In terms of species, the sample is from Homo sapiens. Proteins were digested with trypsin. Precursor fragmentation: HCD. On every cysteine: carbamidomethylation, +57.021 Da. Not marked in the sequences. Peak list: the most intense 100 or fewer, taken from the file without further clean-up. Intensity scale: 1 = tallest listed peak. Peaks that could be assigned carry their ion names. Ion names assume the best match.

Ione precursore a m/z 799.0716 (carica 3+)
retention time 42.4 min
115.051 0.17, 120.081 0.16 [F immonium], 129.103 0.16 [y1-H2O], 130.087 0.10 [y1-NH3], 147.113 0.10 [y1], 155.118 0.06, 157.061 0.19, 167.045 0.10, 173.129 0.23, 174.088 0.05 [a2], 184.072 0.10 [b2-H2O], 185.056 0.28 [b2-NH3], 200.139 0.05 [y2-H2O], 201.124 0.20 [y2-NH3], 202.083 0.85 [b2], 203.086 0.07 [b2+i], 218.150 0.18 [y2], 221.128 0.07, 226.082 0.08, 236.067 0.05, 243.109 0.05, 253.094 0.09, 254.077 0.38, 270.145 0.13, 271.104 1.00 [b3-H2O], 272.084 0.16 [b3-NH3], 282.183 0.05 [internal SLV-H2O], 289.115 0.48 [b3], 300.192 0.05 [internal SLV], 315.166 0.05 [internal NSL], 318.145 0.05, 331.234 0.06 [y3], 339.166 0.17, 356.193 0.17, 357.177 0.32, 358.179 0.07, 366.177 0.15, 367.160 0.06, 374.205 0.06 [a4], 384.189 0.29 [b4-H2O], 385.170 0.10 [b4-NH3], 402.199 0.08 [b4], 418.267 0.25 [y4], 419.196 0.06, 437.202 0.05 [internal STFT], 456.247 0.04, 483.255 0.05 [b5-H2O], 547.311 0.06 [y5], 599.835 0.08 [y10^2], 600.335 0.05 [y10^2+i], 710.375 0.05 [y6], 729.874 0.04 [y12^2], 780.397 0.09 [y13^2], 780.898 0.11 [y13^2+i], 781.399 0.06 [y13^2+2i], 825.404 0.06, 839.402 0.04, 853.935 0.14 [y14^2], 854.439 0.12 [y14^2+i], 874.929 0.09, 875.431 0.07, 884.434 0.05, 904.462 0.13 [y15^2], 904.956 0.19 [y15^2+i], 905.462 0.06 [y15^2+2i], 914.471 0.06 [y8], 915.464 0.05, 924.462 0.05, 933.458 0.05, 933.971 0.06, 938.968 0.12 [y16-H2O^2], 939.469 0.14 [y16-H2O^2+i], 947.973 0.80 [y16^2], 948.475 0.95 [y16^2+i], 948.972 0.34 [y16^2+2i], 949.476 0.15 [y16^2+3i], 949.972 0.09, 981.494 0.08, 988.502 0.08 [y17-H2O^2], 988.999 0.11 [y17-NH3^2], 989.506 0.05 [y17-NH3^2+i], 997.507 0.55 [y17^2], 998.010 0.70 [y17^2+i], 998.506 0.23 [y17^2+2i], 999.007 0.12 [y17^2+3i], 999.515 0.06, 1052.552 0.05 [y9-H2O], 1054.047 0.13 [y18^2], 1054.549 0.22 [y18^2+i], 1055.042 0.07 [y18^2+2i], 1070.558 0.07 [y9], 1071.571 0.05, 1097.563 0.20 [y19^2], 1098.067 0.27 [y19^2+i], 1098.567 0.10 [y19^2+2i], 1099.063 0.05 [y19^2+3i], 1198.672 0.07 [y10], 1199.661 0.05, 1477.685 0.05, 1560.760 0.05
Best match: SNSLVSTFTMEKRGFYESLAK, 0.99
Mods: none
Molecular formula: C106H167N27O34S
Intensity explained: 77%
Bonds covered: 17 of 20
Protein match: Pleckstrin homology domain-containing family A member 1 (PLEKHA1, Q9HB21)
Protein positions: 330-350
Organism: Homo sapiens
Measured neutral mass: 2394.193 Da